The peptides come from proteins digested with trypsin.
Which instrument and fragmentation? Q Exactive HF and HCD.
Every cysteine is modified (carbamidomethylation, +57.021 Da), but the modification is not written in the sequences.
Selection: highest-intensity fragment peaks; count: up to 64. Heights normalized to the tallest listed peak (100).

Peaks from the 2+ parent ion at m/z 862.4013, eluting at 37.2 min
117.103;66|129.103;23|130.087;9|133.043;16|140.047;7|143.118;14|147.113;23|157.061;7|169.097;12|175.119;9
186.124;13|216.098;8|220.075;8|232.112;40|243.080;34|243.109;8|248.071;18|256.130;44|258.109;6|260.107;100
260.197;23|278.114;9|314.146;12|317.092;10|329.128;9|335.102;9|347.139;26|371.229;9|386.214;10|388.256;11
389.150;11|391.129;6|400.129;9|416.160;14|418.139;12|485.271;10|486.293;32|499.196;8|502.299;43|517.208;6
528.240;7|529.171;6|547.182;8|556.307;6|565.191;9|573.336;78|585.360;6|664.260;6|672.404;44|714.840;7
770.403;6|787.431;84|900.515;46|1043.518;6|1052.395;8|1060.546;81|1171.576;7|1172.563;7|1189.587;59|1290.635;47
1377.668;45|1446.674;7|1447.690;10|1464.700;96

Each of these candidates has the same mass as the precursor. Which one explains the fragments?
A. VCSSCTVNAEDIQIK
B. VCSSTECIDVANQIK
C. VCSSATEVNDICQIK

It is B, VCSSTECIDVANQIK. Matched ions (b and y): 8 for A, 17 for B and 8 for C.

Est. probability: 99%
Peak assignments: {"y1-H2O": 129.103, "y1-NH3": 130.087, "C(cam) immonium": 133.043, "y1": 147.113, "internal CS-CO": 220.075, "a2": 232.112, "internal NQ": 243.109, "internal CS": 248.071, "b2": 260.107, "y2": 260.197, "internal ANQ": 314.146, "internal CSS-H2O": 317.092, "b3-H2O": 329.128, "internal CSS": 335.102, "b3": 347.139, "y3-NH3": 371.229, "y3": 388.256, "internal CID": 389.150, "internal TEC": 391.129, "b4-H2O": 416.160, "y4-NH3": 485.271, "y4": 502.299, "b5-H2O": 517.208, "y5-NH3": 556.307, "y5": 573.336, "b6": 664.260, "y6": 672.404, "y7-NH3": 770.403, "y7": 787.431, "y8": 900.515, "y9-NH3": 1043.518, "b9": 1052.395, "y9": 1060.546, "y10-H2O": 1171.576, "y10-NH3": 1172.563, "y10": 1189.587, "y11": 1290.635, "y12": 1377.668, "y13": 1464.700}